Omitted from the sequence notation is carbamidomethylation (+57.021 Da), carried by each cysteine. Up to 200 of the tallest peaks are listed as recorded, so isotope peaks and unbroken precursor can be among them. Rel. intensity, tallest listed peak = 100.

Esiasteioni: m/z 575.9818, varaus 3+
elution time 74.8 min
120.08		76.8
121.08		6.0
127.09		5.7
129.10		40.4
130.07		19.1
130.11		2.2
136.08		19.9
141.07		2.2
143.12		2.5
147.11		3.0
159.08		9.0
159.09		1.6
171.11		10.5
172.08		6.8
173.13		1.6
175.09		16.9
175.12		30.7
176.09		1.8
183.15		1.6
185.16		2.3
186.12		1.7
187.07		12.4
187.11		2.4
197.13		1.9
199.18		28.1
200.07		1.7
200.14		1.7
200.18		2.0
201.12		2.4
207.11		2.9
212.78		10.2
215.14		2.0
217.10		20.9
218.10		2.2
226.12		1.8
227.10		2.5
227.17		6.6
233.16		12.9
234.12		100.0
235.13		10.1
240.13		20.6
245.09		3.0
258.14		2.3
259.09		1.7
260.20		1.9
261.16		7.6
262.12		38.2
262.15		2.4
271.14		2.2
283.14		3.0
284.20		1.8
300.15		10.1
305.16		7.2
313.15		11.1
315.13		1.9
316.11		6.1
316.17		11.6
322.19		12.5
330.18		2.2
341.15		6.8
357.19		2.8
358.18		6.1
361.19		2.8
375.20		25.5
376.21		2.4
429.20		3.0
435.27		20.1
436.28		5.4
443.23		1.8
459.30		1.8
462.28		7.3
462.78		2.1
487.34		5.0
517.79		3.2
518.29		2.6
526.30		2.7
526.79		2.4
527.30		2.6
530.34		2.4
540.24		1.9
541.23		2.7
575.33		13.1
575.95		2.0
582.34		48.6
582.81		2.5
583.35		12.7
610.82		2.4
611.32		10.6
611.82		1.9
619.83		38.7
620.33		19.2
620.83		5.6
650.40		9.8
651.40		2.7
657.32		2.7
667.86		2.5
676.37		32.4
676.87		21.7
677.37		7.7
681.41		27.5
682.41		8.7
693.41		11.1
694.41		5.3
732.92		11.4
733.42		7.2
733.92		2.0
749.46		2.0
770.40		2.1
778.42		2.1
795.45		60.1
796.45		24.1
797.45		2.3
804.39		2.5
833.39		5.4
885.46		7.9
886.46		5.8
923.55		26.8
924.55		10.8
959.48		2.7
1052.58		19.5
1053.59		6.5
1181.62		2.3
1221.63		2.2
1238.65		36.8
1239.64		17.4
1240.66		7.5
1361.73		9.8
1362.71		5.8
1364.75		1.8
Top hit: NFIIGEEKNVFLFR
Estimated confidence: 99%
Competing matches: none
Chemical formula: C82H124N20O21
Calculated mass: 1724.9250 Da
Cleavages seen: 12 of 13
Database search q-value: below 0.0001
Source protein: SAM-dependent MTase RsmB/NOP-type domain-containing protein (DPMN_169396, A0A9D4IC68)
Order taken from the database: N1-F2
Peak identities: 175.12 is y1, 322.19 is y2, 435.27 is y3, 582.34 is y4, 681.41 is y5, 795.45 is y6, 923.55 is y7, 462.28 is y7 2+, 1052.58 is y8, 1181.62 is y9, 1238.65 is y10, 619.83 is y10 2+, 676.37 is y11 2+, 732.92 is y12 2+, 262.12 is b2, 375.20 is b3, 305.16 is y2-NH3, 778.42 is y6-NH3, 517.79 is y8-H2O 2+, 1221.63 is y10-NH3, 610.82 is y10-H2O 2+, 611.32 is y10-NH3 2+, 667.86 is y11-NH3 2+, 245.09 is b2-NH3, 357.19 is b3-H2O, 358.18 is b3-NH3, 657.32 is b6-NH3, 234.12 is a2, 143.12 is int IG-CO, 159.08 is int GE-CO, 171.11 is int IG, 187.07 is int GE, 199.18 is int II-CO, 227.17 is int II, 233.16 is int FI-CO, 240.13 is int EK-H2O, 258.14 is int EK, 259.09 is int EE, 261.16 is int FI, 300.15 is int IGE, 316.11 is int GEE, 361.19 is int NVF, 429.20 is int IGEE, 120.08 is immonium F, 121.08 is immonium F isotope, 200.18 is int II-CO isotope, 235.13 is a2 isotope, 376.21 is b3 isotope, 436.28 is y3 isotope, 462.78 is y7 2+ isotope, 518.29 is y8-H2O 2+ isotope, 583.35 is y4 isotope, 611.82 is y10-NH3 2+ isotope, 620.33 is y10 2+ isotope, 620.83 is y10 2+ 2nd isotope, 676.87 is y11 2+ isotope, 677.37 is y11 2+ 2nd isotope, 682.41 is y5 isotope, 733.42 is y12 2+ isotope, 733.92 is y12 2+ 2nd isotope, 796.45 is y6 isotope, 797.45 is y6 2nd isotope, 924.55 is y7 isotope, 1053.59 is y8 isotope, 1239.64 is y10 isotope

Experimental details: Sample origin: Dreissena polymorpha. Enzyme used for proteolysis: trypsin. Instrument for these spectra: Q Exactive HF.